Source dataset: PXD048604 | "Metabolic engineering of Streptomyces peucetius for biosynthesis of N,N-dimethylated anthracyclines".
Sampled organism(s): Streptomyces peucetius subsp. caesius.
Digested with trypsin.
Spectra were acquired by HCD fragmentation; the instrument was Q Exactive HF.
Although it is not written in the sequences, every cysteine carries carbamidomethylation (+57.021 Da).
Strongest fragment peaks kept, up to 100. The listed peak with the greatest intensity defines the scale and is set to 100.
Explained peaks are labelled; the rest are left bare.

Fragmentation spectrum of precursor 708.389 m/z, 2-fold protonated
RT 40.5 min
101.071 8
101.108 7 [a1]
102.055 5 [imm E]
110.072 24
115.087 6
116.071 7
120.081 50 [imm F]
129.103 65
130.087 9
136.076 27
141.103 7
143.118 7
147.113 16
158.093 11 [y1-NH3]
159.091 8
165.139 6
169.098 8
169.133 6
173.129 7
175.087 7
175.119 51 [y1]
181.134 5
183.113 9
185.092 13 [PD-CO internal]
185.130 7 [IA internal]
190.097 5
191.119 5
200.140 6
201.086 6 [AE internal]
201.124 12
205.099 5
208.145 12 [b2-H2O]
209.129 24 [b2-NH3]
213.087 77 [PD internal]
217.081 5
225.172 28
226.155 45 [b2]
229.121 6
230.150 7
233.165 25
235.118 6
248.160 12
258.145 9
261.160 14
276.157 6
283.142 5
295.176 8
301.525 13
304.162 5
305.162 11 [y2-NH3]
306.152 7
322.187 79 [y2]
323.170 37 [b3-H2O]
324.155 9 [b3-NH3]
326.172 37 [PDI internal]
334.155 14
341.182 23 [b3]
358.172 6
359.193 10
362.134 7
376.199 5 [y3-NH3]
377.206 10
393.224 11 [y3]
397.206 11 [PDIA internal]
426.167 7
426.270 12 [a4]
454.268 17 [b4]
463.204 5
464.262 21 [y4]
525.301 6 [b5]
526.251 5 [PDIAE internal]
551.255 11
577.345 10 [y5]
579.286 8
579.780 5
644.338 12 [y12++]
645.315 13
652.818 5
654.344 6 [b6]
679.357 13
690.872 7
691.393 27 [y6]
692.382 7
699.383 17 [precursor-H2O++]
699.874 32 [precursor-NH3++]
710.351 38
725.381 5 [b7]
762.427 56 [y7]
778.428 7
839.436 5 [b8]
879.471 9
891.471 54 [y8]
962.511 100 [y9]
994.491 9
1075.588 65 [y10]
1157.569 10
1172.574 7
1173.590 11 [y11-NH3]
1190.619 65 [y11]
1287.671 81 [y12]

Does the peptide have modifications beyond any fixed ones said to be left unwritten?
Negative.

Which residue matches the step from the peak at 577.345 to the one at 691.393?
Subtraction gives 114.048, which matches the residue mass of asparagine (N) (114.043).

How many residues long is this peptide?
13 residues.

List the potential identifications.
KPDIAEANIAAFR
Estimated confidence: 0.99

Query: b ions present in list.
b2, b3, b4, b5, b6, b7 and b8.

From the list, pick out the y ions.
y1, y2, y3, y4, y5, y6, y7, y8, y9, y10, y11 and y12.